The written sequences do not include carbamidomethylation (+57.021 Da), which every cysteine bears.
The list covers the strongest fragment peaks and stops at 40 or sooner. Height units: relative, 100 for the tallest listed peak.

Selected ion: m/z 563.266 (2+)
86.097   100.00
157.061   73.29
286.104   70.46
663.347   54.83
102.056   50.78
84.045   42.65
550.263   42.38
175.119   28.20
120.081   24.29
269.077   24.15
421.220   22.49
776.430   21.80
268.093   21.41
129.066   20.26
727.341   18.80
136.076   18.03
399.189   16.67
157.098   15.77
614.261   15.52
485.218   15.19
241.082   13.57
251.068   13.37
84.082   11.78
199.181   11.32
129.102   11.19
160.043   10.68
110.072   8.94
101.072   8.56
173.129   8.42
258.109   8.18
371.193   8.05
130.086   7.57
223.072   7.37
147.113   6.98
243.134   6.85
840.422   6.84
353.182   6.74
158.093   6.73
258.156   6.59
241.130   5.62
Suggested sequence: (+27.99)-QELLEYM(+15.99)R
Conf.: highly likely
Chemical formula: C48H76N12O17S | Calculated monoisotopic mass: 1124.5172 Da | Matched intensity: 81% | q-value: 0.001 | Taxon: Homo sapiens | Precursor neutral mass: 1124.517 Da
Peaks accounted for:
84.045 immonium E-H2O
86.097 immonium L/I
101.072 immonium Q
102.056 immonium E
129.066 a1
136.076 immonium Y
157.061 b1
158.093 y1-NH3
175.119 y1
243.134 int(EL)
258.109 a2
258.156 y2-CH4SO
268.093 b2-H2O
269.077 b2-NH3
286.104 b2
371.193 a3
399.189 b3
421.220 y3-CH4SO
485.218 y3
550.263 y4-CH4SO
614.261 y4
663.347 y5-CH4SO
727.341 y5
776.430 y6-CH4SO
840.422 y6

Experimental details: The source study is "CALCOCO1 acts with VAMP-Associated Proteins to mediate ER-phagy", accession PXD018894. Species of origin: Homo sapiens. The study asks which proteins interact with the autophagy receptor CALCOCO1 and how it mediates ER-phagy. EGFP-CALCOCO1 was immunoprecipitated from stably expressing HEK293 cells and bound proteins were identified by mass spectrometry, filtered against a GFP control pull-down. Sample conditions: strain: Flp-In T-REx HEK293; material: cell lysate; genotype: stable expression of EGFP-CALCOCO1; treatment: bait: EGFP-CALCOCO1; extract: GFP immunoprecipitate. Protease used: trypsin. Fragment spectra were generated by HCD and measured on Q Exactive.